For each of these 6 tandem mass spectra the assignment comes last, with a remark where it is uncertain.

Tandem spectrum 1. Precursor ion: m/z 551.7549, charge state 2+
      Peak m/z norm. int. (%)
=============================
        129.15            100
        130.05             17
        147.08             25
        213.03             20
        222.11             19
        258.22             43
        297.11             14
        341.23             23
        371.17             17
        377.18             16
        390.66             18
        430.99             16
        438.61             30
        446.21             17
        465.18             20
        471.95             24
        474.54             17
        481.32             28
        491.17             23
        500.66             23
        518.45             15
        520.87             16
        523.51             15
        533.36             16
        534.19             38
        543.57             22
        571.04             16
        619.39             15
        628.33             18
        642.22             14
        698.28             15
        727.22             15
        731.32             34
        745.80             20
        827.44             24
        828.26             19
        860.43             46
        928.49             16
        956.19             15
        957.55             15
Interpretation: none found

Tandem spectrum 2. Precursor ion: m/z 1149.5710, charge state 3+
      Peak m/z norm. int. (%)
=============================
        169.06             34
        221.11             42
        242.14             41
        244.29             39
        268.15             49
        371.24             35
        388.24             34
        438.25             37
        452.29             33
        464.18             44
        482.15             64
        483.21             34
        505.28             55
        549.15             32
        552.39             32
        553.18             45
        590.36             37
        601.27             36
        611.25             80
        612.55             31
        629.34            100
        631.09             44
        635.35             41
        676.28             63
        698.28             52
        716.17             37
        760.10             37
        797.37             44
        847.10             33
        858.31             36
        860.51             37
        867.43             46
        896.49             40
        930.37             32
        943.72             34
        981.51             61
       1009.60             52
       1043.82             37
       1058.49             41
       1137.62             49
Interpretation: not identified

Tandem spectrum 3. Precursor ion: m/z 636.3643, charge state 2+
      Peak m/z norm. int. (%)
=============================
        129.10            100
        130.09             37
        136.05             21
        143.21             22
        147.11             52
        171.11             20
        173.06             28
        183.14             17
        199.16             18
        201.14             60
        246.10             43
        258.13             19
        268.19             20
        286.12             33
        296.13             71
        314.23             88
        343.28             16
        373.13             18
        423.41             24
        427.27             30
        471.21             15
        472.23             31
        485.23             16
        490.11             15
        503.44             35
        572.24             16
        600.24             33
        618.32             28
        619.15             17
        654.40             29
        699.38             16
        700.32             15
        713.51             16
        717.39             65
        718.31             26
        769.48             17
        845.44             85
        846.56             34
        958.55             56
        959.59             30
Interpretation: (+42.01)-ASLLKVDQEVK (prob. 99%)
Fragment ions: {"y1": 147.11, "y2": 246.10, "y4": 503.44, "y5": 618.32, "y6": 717.39, "y7": 845.44, "y7(2+)": 423.41, "y8": 958.55, "b2": 201.14, "b3": 314.23, "b4": 427.27, "b6": 654.40, "b7": 769.48, "y1-18": 129.10, "y4-18": 485.23, "y6-18": 699.38, "b2-18": 183.14, "b3-18": 296.13, "a2": 173.06, "a3": 286.12, "y6 iso1": 718.31, "y7 iso1": 846.56, "y8 iso1": 959.59}

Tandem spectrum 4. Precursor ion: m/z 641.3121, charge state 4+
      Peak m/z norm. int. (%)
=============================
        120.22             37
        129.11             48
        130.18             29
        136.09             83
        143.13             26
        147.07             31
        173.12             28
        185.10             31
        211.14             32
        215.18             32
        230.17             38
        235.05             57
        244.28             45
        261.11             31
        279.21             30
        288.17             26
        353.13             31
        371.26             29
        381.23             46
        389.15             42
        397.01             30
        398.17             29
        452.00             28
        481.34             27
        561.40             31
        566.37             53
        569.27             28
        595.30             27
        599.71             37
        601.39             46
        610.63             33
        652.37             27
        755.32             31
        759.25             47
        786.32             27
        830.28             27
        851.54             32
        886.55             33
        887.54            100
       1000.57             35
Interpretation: not identified

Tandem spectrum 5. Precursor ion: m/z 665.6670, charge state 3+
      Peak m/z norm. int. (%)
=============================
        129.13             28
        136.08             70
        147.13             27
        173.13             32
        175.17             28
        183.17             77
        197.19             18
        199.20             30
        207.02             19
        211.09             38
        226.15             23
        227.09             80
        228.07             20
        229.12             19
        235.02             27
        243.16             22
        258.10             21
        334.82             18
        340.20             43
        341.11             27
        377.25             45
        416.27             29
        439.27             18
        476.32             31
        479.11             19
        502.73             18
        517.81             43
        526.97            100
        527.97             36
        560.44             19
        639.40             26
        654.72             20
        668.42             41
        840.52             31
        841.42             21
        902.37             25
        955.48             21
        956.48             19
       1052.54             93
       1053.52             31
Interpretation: RDEGVM(+15.99)GDKLTHLIVS(+79.97)K selected as M+1 (prob. 45%); RDEGVM(+15.99)GDKLT(+79.97)HLIVSK selected as M+1 (prob. 10%)
Fragment ions (best match): {"y1": 147.13, "y3(2+)": 207.02, "y5": 639.40, "b9(2+)": 502.73, "a1 or y1-18": 129.13}

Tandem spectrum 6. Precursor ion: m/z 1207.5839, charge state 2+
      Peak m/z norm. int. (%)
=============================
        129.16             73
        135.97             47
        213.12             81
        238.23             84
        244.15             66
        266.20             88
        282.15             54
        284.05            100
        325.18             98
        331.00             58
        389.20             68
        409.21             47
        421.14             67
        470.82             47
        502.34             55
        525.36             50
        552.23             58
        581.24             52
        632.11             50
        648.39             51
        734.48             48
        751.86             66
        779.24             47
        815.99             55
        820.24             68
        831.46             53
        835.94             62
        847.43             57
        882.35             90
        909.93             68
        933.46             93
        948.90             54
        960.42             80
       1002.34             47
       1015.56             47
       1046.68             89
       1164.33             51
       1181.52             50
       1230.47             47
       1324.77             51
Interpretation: no confident match

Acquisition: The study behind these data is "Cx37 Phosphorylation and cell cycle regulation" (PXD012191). Source organism: Mus musculus. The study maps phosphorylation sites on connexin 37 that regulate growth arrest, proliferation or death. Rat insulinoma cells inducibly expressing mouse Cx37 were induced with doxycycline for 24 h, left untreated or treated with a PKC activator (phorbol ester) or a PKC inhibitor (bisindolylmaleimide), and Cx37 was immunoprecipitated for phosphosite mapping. Acquired on Orbitrap Fusion Lumos. Expect fragment mass errors of up to 0.5 m/z.